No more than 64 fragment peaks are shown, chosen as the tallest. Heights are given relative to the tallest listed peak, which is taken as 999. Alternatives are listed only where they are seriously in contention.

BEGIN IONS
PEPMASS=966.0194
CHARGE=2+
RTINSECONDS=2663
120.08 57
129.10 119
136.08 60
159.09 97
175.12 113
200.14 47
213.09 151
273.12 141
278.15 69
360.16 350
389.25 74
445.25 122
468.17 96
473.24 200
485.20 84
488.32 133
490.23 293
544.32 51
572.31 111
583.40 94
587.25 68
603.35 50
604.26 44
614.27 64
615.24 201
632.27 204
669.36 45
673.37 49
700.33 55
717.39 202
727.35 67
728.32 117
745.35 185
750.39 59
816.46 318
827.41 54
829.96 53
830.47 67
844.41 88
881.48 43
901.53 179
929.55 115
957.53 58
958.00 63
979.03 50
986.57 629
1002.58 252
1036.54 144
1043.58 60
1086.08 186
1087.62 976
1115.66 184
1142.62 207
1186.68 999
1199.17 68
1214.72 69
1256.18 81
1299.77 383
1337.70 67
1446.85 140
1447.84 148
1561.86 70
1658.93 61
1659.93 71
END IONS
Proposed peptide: TGNPDFIVTGIVNDVTLR (prob. 0.99)
Modifications: none; Elemental formula: C85H139N23O28; Precursor mass error: +4.3 ppm; Cleavages seen: 14 of 17; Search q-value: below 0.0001; Taxon: Nitratidesulfovibrio vulgaris; Measured neutral mass: 1930.024 Da; Stretches of unproven order: T1-N3, T16-L17
Fragment ions:
120.08,imm. F
175.12,y1
213.09,PD internal
273.12,b3
360.16,PDF internal
389.25,y3
468.17,b5-NH3
473.24,PDFI internal
485.20,b5
488.32,y4
544.32,y10++
572.31,PDFIV internal
603.35,y5
615.24,b6-NH3
632.27,b6
717.39,y6
727.35,b7-H2O
728.32,b7-NH3
745.35,b7
816.46,y7
827.41,b8-NH3
829.96,y15++
830.47,y15++ iso1
844.41,b8
929.55,y8
986.57,y9
1087.62,y10
1186.68,y11
1299.77,y12
1446.85,y13
1447.84,y13 iso1
1561.86,y14
1658.93,y15
1659.93,y15 iso1
Probable second peptide in the scan: VPAKDQLELDIDPSYVITGNFPVVIR, 3+, precursor 966.87. Ions: y5 583.40, b8 881.48, y8 901.53, y9 1002.58, y10 1115.66, y11 1214.72, b12 1337.70

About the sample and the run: Species in the dataset: Nitratidesulfovibrio vulgaris str. Hildenborough and Methanococcus maripaludis S2. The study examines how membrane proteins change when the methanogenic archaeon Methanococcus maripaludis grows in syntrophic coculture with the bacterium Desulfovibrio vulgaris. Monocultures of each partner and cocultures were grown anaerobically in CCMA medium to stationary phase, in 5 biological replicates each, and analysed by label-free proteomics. Experimental condition: material: whole cells; medium: CCMA medium, anaerobic, 37 °C; time: stationary phase. The peptides come from proteins digested with trypsin. Peptides were fragmented with HCD and the spectra were recorded on Orbitrap Exploris 480.